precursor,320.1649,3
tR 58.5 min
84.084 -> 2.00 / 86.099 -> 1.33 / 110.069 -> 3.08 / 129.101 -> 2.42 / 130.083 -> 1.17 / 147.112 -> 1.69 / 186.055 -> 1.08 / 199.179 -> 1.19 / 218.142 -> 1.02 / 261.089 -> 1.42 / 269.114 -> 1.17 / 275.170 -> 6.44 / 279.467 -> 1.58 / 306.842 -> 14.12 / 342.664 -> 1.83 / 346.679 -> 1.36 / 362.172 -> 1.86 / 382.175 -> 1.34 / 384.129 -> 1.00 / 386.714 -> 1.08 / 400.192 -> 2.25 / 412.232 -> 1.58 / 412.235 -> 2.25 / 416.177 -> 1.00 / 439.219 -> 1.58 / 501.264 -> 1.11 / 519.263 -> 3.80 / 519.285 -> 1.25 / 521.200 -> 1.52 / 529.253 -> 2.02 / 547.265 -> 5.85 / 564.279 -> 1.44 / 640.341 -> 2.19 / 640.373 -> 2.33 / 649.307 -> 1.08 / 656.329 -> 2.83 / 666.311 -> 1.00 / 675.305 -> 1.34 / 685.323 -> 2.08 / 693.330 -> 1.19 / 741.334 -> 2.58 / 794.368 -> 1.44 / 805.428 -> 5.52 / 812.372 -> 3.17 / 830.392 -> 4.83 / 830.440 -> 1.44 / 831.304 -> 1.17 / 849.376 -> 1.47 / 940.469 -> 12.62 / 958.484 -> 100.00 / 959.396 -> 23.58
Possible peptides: {"[Carbamidomethyl]-ERGFHGAK": "30%", "E[Carbamidomethyl]RGFHGAK": "10%"}
Observed mass: 957.473 Da
Assignments (top candidate): {"imm H": 110.07, "y1-H2O": 129.10, "y1": 147.11, "y3": 275.17, "b5^2+": 342.66, "b6-H2O^2+": 362.17, "y7^2+": 386.71, "b3": 400.19, "y4": 412.23, "a4": 519.26, "b4-H2O": 529.25, "b4": 547.27, "b5-H2O": 666.31, "b6": 741.33, "b7-H2O": 794.37, "b7": 812.37, "p": 958.48}

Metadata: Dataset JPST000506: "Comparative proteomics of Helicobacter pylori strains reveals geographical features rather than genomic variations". The study profiles the whole proteomes of 7 Helicobacter pylori strains by LC-MS/MS. It searches the data against a non-redundant tryptic peptide database built from 52 sequenced H. pylori genomes, so that strains without a sequenced genome can also be analysed. Strains are clustered by proteome profile and compared with genome-based clustering, and phosphorylation sites are identified. Peptides were generated by digestion with trypsin.